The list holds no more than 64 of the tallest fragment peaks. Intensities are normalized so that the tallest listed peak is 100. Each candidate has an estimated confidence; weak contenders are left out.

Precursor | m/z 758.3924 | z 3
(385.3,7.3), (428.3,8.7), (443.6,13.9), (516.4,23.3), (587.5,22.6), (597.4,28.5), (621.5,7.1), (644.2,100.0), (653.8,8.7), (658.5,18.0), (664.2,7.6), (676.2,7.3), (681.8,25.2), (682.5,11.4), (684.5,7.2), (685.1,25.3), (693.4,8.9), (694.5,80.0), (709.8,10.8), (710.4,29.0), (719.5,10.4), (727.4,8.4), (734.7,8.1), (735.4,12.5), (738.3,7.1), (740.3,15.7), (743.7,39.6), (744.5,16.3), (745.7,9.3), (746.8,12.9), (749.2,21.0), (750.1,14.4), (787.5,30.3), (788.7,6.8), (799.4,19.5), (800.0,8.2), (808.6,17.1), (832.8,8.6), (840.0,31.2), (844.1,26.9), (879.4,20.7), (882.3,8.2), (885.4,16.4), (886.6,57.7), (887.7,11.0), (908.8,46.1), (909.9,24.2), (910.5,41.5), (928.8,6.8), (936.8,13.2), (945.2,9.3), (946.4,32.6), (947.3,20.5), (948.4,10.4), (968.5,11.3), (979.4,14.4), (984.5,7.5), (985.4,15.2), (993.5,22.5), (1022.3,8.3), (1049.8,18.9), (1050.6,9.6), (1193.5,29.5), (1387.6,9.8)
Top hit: TGLIMGSGGASNQNVVEAADILR (0.90)
Modifications: none; Molecular formula: C94H161N29O34S; Calculated mass: 2272.1481 Da; Precursor error: +3.2 ppm; Matched intensity: 33%; Observed mass: 2272.155 Da; Stretches of unproven order: T1-I4, M5-V15, A19-I21, L22-R23
Annotated peaks: 694.5 is b15²⁺ | 886.6 is y8 | 743.7 is b16²⁺ | 787.5 is y7 | 844.1 is b18²⁺ | 516.4 is y4 or b5 | 587.5 is y5 | 993.5 is b21²⁺ | 879.4 is b19²⁺ or y18²⁺ | 658.5 is y6 | 808.6 is b17²⁺ | 887.7 is y8 isotope | 1387.6 is b15 | 945.2 is y19²⁺ | 984.5 is b21-H2O²⁺ | 385.3 is b4

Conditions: Organisms in this study: Bathymodiolus thermophilus and Bathymodiolus azoricus. The sample was digested using trypsin. MS2 resolution: low (0.5 m/z tolerance).